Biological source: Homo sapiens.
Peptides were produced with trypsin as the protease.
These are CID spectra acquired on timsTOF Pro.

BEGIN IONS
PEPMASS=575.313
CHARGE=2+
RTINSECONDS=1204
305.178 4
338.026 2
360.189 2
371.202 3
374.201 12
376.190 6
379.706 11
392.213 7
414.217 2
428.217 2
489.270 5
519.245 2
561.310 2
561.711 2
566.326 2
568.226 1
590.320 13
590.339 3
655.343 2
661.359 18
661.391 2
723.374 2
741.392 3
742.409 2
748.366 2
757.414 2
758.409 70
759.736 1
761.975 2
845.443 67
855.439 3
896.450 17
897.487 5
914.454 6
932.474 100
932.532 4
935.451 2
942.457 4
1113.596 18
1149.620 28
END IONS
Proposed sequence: no reliable match
Observed mass: 1148.611 Da